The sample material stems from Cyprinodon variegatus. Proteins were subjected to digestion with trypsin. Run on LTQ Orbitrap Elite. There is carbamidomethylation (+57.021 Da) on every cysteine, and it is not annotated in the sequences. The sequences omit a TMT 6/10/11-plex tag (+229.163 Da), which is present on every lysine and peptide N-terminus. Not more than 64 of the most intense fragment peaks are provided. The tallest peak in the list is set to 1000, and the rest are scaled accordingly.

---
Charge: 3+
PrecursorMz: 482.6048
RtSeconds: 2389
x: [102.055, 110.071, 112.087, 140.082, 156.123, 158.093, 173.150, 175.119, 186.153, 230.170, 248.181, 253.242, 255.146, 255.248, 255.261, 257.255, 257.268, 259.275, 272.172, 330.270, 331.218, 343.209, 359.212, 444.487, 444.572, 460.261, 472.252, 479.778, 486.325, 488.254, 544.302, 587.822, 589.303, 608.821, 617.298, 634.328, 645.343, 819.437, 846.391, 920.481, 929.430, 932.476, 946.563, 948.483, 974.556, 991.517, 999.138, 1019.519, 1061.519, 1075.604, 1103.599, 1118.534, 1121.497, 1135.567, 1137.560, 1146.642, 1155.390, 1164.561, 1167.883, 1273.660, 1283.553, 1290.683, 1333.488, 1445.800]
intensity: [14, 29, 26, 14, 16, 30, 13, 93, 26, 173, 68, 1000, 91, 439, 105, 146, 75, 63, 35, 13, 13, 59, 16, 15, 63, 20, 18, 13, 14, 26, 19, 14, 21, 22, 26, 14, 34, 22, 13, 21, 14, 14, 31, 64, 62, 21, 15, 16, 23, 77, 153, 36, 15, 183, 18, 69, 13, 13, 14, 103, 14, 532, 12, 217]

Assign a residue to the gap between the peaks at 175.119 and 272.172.
A difference of 97.053 is observed; it matches proline (P), residue mass 97.053.

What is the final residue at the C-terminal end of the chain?
Arginine, written R.

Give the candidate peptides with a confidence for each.
EEEKEAPR, very high

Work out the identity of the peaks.
1445.800 → precursor
230.170 → intact tag
1103.599 → b5
175.119 → y1
255.146 → y2-NH3
1075.604 → a5
974.556 → b4
343.209 → y3
272.172 → y2
946.563 → a4
158.093 → y1-NH3
488.254 → b2
112.087 → imm R-NH3
617.298 → b3
589.303 → a3
460.261 → a2
544.302 → y7++
472.252 → y4
359.212 → b1
587.822 → b6++
102.055 → imm E
479.778 → y6++
331.218 → a1

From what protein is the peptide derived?
Hexose-6-phosphate dehydrogenase (glucose 1-dehydrogenase) (A0A3Q2CHZ9), residues 20 to 27.

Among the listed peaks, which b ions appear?
b1, b2, b3, b4, b5 and b6.